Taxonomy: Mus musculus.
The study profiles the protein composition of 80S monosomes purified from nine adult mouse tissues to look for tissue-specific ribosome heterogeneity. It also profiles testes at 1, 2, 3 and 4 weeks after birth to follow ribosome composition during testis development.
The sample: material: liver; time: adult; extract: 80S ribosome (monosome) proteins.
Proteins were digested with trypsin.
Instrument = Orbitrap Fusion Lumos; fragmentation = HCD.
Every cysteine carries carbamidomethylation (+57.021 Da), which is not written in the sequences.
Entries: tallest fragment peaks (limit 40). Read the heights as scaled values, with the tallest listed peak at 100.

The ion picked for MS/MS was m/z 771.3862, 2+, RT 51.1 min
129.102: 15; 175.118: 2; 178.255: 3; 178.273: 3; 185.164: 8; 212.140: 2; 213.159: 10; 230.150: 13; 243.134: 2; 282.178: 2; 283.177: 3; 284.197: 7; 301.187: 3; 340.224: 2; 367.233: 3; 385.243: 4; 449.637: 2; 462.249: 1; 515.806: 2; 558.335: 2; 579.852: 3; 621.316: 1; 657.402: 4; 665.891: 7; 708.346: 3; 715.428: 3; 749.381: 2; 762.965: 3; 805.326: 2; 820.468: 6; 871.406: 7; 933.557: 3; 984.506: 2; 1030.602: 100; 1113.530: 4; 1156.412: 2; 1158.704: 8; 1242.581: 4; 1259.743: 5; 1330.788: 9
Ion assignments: 871.406 y7, 1242.581 y10, 1113.530 y9, 708.346 y6, 175.118 y1, 282.178 b3-18, 984.506 y8, 621.316 y5
Best hit: VSLEEIYSGCTKR (prob. 90%)
Modified residues: only the fixed ones | Elemental formula: C65H108N18O23S | Calculated mass: 1540.7555 Da | Intensity explained: 9% | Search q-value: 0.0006 | Taxon: Mus musculus